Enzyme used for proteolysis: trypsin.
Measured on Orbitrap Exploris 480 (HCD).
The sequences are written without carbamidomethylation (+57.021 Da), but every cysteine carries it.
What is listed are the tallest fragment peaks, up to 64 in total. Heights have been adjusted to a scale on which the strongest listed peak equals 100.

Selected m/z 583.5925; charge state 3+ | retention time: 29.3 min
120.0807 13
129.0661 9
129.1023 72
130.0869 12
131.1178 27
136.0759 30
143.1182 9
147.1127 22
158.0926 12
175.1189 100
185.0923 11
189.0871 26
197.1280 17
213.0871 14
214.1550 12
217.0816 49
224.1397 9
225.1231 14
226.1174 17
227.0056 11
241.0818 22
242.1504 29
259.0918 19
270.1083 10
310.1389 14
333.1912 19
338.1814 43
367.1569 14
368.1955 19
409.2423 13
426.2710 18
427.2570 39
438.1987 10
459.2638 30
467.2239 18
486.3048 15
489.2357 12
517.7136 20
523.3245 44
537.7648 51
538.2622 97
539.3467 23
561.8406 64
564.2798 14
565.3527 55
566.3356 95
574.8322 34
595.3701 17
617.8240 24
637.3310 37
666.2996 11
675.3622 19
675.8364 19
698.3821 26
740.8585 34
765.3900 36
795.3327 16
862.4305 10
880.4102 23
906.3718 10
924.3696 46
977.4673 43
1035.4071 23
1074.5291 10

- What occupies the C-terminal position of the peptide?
  The residue is arginine (R).

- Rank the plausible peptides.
    SEEEEAPPDGAVAEYR | 0.99

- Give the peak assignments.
  y1 = 175.1189, y4 = 538.2622, y10^2 = 537.7648, b2 = 217.0816, y9 = 977.4673, y2 = 338.1814, y5 = 637.3310, y7 = 765.3900, immonium Y = 136.0759, internal AVA = 242.1504, a2 = 189.0871, y8 = 880.4102, y3 = 467.2239, internal PPD = 310.1389, y11-H2O^2 = 564.2798, y9^2 = 489.2357, y1-NH3 = 158.0926, y10 = 1074.5291, internal PDG = 270.1083, internal PPDGA = 438.1987

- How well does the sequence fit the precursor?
  The deviation from the calculated m/z of 583.5918 is +1.1 ppm.